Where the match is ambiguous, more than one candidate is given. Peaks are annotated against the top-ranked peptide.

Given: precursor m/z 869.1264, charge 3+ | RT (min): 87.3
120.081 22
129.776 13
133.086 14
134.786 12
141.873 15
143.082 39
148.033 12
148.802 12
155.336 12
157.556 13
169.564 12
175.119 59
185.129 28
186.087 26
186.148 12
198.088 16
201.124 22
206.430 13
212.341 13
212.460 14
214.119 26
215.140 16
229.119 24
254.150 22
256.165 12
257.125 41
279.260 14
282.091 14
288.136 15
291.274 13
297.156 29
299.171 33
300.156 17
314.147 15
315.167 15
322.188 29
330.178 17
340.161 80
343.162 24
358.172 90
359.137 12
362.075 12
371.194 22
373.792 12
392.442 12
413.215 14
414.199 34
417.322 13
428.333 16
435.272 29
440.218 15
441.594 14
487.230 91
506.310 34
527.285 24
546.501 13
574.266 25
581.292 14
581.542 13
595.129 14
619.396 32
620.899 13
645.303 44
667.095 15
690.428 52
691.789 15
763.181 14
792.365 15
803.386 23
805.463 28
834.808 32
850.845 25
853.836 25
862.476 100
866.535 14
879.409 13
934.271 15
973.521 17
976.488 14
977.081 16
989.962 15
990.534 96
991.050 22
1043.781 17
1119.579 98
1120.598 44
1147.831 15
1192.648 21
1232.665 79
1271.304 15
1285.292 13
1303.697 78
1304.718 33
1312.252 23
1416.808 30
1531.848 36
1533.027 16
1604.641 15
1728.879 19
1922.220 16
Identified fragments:
- y1 +R, 175.119
- y2 +F, 322.188
- y3 +L, 435.272
- y4 +A, 506.310
- y5 +L, 619.396
- y6 +A, 690.428
- y7 +D, 805.463
- y8 +G, 862.476
- y9 +Q, 990.534
- y10 +E, 1119.579
- y11 +L, 1232.665
- y12 +A, 1303.697
- b1 +[Carbamyl]-V, 143.082
- b2 +N, 257.125
- b3 +T, 358.172
- y9-NH3, 973.521
- b3-H2O, 340.161
- b4-H2O, 487.230
- b5-H2O, 574.266
- b6-H2O, 645.303
- a3, 330.178
- internal AL, 185.129
- internal AN, 186.087
- internal ID-CO, 201.124
- internal ID, 229.119
- internal ALA, 256.165
- internal LAN, 299.171
- internal DLA, 300.156
- internal NID, 343.162
- internal LEQ, 371.194
- internal ANID, 414.199
- imm(F), 120.081
Call: [Carbamyl]-VNTFSALANIDLALEQGDALALFR, almost certain
Mods: carbamylation on the N-terminus | Formula: C116H185N31O37 | Calculated monoisotopic mass: 2604.3548 Da | Explained intensity: 55% | Protein match: Ras GTPase-activating-like protein IQGAP1 (IQGAP1, P46940) | Position in protein: 303-326 | Organism: Homo sapiens

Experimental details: The sample originates from Homo sapiens. Sample details: clinical group: histologically normal; time: adult; material: monocytes; extract: basic reversed-phase peptide fractionation; method: basic reversed-phase fractionation, LTQ Orbitrap Elite; fraction: 08. Proteolytic enzyme: trypsin. Fragmentation was carried out by HCD.